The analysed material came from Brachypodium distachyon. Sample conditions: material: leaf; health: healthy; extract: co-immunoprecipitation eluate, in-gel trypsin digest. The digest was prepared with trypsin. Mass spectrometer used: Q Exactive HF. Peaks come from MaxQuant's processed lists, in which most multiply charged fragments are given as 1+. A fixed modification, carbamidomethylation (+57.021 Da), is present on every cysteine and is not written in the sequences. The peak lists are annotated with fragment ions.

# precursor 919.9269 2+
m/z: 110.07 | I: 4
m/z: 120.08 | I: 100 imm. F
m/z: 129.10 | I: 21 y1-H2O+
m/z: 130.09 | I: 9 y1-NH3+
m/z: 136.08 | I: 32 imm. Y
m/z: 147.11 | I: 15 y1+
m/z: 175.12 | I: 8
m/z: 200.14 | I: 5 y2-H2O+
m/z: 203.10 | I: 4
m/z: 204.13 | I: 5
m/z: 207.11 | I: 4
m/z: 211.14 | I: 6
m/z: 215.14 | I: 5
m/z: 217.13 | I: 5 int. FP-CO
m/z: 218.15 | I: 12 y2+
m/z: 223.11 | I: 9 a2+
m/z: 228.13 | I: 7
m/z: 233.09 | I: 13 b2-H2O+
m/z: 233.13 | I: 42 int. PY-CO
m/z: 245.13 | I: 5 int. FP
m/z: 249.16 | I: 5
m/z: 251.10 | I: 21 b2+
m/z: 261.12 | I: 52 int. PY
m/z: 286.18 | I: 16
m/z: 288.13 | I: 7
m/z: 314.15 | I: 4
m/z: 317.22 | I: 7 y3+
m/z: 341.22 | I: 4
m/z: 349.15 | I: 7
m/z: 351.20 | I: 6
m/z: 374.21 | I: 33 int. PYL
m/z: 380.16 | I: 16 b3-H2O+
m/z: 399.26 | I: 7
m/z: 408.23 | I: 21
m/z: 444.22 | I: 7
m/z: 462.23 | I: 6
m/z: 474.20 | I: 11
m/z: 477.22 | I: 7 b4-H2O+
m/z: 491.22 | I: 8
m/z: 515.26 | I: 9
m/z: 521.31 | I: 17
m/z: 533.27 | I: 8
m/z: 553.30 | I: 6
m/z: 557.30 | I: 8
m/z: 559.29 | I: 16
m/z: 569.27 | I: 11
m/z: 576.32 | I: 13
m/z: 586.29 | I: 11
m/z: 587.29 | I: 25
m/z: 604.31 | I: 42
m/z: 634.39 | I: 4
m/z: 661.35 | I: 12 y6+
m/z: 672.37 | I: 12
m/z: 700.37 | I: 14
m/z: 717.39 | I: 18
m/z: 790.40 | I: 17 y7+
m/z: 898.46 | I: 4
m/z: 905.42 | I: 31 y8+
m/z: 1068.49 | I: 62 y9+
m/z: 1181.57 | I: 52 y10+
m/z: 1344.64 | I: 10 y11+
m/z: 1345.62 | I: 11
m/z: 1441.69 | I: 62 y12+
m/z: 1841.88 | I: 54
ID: YSFPYLYDESQEVAK
Estimated confidence: secure
Formula: C86H119N17O28
Mass error: -1.0 ppm
Explained intensity: 60%
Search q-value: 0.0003
Species: Brachypodium distachyon
Observed mass: 1837.839 Da
Residues the ladder does not order: Y1-S2, S10-E12